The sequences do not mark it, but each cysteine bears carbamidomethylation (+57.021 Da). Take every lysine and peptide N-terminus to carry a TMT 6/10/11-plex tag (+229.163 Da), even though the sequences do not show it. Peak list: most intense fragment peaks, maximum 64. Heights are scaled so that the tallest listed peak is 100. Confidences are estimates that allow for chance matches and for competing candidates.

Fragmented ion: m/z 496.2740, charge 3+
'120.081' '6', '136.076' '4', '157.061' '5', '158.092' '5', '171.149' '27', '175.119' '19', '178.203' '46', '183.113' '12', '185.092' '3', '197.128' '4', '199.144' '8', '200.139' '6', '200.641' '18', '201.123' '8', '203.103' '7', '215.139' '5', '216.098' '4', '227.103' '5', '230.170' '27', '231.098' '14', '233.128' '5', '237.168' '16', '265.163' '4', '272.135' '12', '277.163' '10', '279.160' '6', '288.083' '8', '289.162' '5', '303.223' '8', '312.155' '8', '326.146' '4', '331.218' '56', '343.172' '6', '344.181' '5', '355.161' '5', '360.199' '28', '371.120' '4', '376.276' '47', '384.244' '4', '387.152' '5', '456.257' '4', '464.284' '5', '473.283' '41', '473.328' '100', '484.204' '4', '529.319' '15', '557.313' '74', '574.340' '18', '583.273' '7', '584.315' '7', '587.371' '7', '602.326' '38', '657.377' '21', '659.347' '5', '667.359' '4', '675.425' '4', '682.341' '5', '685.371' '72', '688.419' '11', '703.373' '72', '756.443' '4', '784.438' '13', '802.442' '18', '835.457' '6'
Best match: TPEQVTEIANR [confident]
Theoretical neutral mass: 1485.7990 Da; Mass error: +0.8 ppm; Bonds covered: 9 of 10; Precursor neutral mass: 1485.800 Da
What each peak is: y_1 175.119; y_2 289.162; y_3 360.199; y_4 473.283; y_5 602.326; y_6 703.373; y_7 802.442; b_1 331.218; b_3 557.313; b_4 685.371; b_5 784.438; y_1-NH3 158.092; y_2-NH3 272.135; y_3-NH3 343.172; y_4-NH3 456.257; y_5-H2O 584.315; b_4-H2O 667.359; a_1 303.223; a_3 529.319; a_4 657.377; a_5 756.443; internal-VT-H2O 183.113; internal-VT 201.123; internal-TE-CO 203.103; internal-PE 227.103; internal-TE 231.098; internal-TEI 344.181; internal-PEQ 355.161; whole tag 230.170

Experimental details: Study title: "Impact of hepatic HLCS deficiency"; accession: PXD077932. Source organism: Mus musculus. Sample conditions: run type: fraction series; material: liver; genotype: Hlcs floxed; time: 24 h fasted; tmt mix: eGFP-injected control and iCre-injected Hlcs liver knockout; fraction: 20. Protease for the digest: trypsin. Peptides were fragmented with HCD and the spectra were recorded on Orbitrap Fusion Lumos.